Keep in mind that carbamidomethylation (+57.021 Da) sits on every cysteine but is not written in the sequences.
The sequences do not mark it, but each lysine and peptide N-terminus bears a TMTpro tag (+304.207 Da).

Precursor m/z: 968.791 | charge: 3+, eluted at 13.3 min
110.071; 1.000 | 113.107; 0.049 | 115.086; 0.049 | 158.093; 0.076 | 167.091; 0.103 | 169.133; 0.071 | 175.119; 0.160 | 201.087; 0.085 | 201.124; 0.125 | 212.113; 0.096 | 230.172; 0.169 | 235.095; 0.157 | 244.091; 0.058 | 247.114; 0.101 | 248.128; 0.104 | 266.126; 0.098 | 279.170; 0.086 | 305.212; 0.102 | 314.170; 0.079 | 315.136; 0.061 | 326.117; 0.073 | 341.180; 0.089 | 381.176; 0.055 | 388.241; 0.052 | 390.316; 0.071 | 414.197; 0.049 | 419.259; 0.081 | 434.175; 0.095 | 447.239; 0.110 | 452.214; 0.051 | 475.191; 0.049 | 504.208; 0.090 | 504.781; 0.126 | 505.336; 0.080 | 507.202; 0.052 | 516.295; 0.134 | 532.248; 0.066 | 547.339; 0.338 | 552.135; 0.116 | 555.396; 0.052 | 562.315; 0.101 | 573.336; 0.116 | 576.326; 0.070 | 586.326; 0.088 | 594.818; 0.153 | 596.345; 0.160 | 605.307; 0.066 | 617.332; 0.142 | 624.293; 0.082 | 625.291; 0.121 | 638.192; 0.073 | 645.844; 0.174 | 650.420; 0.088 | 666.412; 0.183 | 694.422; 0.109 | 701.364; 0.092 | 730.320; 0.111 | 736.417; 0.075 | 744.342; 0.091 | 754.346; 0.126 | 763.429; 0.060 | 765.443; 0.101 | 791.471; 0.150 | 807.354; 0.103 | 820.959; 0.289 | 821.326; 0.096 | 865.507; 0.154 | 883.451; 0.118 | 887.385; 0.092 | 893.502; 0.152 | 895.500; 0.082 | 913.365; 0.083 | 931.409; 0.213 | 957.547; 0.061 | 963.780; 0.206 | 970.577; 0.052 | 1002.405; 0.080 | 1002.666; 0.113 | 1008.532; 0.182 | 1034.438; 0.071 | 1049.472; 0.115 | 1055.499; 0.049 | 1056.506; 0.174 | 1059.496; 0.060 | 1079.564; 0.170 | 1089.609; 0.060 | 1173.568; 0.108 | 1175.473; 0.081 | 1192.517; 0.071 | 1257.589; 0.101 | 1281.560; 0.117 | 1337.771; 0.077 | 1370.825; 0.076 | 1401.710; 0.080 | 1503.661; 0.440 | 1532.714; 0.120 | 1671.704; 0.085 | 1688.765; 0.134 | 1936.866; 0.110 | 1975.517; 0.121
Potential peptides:
1. LEFAQDAHGQPDVSAFDFTSMMR	99%
Chemical formula: C121[13C]7H191N31[15N]2O40S2
Share of listed intensity explained: 37%
Bonds covered: 13 of 22
From protein: [F-actin]-monooxygenase MICAL1 (MICAL1, Q8TDZ2)
Protein positions: 349-371
Taxon: Homo sapiens
Observed mass: 2903.351 Da
Order not fixed by the main ion series: L1-E2, G9-Q10, P11-V13, S14-A15, D17-F18, T19-M22
Identified fragments: Imm-H 110.071, y1-NH3 158.093, y1 175.119, int(AHG) 266.126, intact tag 305.212, y4-NH3 507.202, b2 547.339, y5 625.291, a3 666.412, b3 694.422, b10++ 701.364, y6-H2O 754.346, b4 765.443, y14-H2O++ 807.354, a5 865.507, y7 887.385, b5 893.502, b6 1008.532, y8 1034.438, b7 1079.564, y10-NH3 1175.473, y10 1192.517, b10 1401.710, y13 1503.661, y15-NH3 1671.704, y15 1688.765

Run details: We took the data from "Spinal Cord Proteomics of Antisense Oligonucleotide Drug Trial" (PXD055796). Taxonomy: Homo sapiens. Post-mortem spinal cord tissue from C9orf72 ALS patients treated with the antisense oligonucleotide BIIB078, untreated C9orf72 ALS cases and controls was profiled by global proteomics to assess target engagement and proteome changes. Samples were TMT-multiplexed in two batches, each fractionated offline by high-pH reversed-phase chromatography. Conditions of this sample: run type: fraction series; material: spinal cord tissue; extract: high-pH reversed-phase peptide fraction; fraction: 87. Proteins were cut into peptides with trypsin. Instrument and fragmentation method: Orbitrap Astral, HCD.